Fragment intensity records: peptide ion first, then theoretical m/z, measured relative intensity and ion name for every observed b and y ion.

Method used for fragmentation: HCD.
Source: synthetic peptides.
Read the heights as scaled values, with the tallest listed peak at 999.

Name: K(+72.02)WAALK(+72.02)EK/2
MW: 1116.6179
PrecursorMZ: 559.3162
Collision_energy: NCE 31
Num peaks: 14
147.113 891 y(1)
276.155 87 y(2)
295.181 5 y(4)^2+
387.203 325 b(2)
458.240 173 b(3)
476.271 203 y(3)
486.263 114 b(7)^2+
529.277 46 b(4)
589.356 100 y(4)
642.361 44 b(5)
660.393 297 y(5)
731.430 999 y(6)
917.509 313 y(7)
971.520 12 b(7)

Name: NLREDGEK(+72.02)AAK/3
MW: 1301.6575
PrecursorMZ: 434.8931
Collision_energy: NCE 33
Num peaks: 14
147.113 871 y(1)
218.150 999 y(2)
245.155 168 y(4)^2+
289.187 963 y(3)
384.235 92 b(3)
489.303 949 y(4)
513.278 69 b(4)
538.273 450 y(9)^2+
594.815 289 y(10)^2+
618.346 93 y(5)
628.305 174 b(5)
675.367 207 y(6)
685.326 225 b(6)
814.369 272 b(7)

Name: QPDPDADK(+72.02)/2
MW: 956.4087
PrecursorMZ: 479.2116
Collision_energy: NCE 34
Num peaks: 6
226.119 70 b(2)
405.198 104 y(3)
415.182 17 y(7)^2+
520.225 88 y(4)
617.278 999 y(5)
732.305 303 y(6)

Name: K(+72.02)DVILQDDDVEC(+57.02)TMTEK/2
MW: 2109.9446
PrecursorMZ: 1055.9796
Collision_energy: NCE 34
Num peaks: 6
147.113 169 y(1)
316.150 619 b(2)
377.203 139 y(3)
415.219 999 b(3)
528.303 248 b(4)
609.291 129 y(5)